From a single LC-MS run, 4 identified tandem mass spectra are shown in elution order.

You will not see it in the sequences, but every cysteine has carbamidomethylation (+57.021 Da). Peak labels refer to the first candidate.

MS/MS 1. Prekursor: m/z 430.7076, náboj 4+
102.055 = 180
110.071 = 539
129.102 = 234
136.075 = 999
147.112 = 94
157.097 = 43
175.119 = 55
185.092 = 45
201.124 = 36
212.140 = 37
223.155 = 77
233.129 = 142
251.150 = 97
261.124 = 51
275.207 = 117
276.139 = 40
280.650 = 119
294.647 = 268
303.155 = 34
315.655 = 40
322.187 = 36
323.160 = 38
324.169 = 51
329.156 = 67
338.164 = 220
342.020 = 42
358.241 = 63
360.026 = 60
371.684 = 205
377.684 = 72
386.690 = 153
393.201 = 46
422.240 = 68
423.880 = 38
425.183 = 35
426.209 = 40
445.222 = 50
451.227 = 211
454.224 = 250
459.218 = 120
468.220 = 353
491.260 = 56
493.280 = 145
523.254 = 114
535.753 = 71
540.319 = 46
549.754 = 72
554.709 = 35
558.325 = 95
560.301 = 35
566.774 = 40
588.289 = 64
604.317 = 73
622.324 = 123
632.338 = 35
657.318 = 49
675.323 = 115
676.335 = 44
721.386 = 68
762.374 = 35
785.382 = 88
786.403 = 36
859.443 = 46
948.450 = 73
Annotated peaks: 102.055: imm. E, 110.071: imm. H, 129.102: y1-H2O+, 136.075: imm. Y, 147.112: y1+, 157.097: internal SP-CO, 185.092: internal SP, 223.155: a2+, 233.129: internal PY-CO, 251.150: b2+, 261.124: internal PY, 275.207: y2+, 276.139: internal M[Oxidation]K, 294.647: b5++, 303.155: y5-NH3++, 322.187: b3+, 329.156: b6-H2O++, 338.164: b6++, 358.241: y3-CH4SO+, 377.684: b7-H2O++, 386.690: b7++, 393.201: y6++, 422.240: y3+, 426.209: parent-H2O++++, 451.227: b4+, 459.218: b8-H2O++, 468.220: b8++, 493.280: y4+, 523.254: y8++, 549.754: b9++, 558.325: y5-CH4SO+, 566.774: y9++, 588.289: b5+, 604.317: y5-H2O+, 622.324: y5+, 657.318: b6-H2O+, 675.323: b6+, 721.386: y6-CH4SO+, 785.382: y6+, 948.450: y7+
Candidate: HLAEHSPYYEAM[Oxidation]KK (99%)
Formula: C77H114N20O23S; Share of listed intensity explained: 79%

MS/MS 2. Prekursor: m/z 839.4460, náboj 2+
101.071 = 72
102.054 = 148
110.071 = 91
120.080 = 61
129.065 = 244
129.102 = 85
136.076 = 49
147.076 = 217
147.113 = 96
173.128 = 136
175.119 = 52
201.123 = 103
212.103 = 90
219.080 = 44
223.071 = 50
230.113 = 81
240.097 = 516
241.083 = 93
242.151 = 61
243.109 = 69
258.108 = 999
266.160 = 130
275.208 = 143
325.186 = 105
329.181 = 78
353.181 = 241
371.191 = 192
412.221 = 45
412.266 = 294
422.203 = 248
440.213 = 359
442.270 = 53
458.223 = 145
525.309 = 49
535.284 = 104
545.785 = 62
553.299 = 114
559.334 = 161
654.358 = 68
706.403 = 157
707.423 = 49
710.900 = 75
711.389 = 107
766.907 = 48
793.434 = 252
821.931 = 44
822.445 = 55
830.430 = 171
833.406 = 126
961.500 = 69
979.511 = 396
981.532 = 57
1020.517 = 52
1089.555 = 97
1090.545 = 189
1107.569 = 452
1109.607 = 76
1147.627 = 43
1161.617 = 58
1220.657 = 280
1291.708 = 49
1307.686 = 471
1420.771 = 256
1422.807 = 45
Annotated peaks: 101.071: imm. Q, 102.054: a1+, 110.071: imm. H, 120.080: imm. F, 129.102: y1-H2O+, 147.113: y1+, 173.128: internal LS-CO, 201.123: internal LS, 230.113: a2+, 240.097: b2-H2O+, 241.083: b2-NH3+, 242.151: internal QL, 258.108: b2+, 266.160: internal HK, 275.208: y2+, 329.181: internal QLS, 353.181: b3-H2O+, 371.191: b3+, 412.266: y3+, 440.213: b4-H2O+, 458.223: b4+, 553.299: b5-H2O+, 559.334: y4+, 706.403: y5+, 793.434: y6+, 830.430: parent-H2O++, 961.500: y7-H2O+, 979.511: y7+, 1089.555: y8-H2O+, 1090.545: y8-NH3+, 1107.569: y8+, 1220.657: y9+, 1307.686: y10+, 1420.771: y11+
Candidate: EQLSIQWSFFHKK (90%)
Formula: C80H116N20O20; Share of listed intensity explained: 75%

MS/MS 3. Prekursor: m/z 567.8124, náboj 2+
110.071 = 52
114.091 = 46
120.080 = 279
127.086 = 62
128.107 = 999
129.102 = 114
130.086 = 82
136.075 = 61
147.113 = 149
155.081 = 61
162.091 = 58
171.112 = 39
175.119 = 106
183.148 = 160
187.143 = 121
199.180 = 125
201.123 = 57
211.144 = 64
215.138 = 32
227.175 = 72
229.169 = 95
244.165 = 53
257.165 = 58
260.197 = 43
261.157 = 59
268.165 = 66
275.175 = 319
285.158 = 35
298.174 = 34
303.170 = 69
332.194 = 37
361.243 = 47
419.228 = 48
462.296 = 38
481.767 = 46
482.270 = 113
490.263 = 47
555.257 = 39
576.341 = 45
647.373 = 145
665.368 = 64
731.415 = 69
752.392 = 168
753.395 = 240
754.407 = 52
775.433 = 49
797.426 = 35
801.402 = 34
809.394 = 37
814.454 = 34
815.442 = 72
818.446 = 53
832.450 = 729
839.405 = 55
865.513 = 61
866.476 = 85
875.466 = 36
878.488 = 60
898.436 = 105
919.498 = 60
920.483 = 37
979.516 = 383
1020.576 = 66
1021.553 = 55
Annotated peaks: 120.080: imm. F, 128.107: a1+, 129.102: y1-H2O+, 130.086: y1-NH3+, 147.113: y1+, 187.143: internal TL-CO, 215.138: internal TL, 260.197: y2+, 275.175: a2+, 285.158: b2-H2O+, 303.170: b2+, 332.194: a3+, 361.243: y3+, 462.296: y4+, 490.263: y9++, 576.341: y5+, 647.373: y6+, 775.433: y7+, 814.454: y8-H2O+, 832.450: y8+, 979.516: y9+
Candidate: [Acetyl]-IFGQANTTLK (99%)
Formula: C51H83N13O16; Share of listed intensity explained: 56%

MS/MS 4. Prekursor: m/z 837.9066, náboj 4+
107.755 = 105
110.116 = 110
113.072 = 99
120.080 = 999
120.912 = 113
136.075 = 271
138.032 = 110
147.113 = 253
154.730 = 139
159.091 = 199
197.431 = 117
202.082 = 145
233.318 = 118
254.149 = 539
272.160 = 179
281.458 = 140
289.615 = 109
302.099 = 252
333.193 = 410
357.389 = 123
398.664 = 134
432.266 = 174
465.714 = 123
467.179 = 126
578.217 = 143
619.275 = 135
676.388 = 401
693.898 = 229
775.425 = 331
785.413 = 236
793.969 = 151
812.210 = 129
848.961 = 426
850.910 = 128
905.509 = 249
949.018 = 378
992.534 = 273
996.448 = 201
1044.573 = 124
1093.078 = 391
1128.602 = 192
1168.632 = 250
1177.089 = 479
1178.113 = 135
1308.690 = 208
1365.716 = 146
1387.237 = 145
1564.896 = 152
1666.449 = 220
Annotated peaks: 120.080: imm. F, 136.075: imm. Y, 147.113: y1+, 159.091: imm. W, 254.149: b3-H2O+, 272.160: b3+, 333.193: y2+, 432.266: y3+, 676.388: y5+, 693.898: y11++, 775.425: y12++, 848.961: y13++, 905.509: y14++, 949.018: y15++, 992.534: y16++, 996.448: b9+, 1093.078: y18++, 1128.602: y19++, 1177.089: y20++
Candidate: GTLFEDADFPASNSSLFYSERPQIPFVWK (90%)
Formula: C157H222N36O46; Share of listed intensity explained: 60%

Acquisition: The sample under study is from Homo sapiens. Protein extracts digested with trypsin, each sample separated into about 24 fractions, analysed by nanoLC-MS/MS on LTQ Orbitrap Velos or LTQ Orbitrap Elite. Digestion enzyme: trypsin. Fragmentation was carried out by HCD.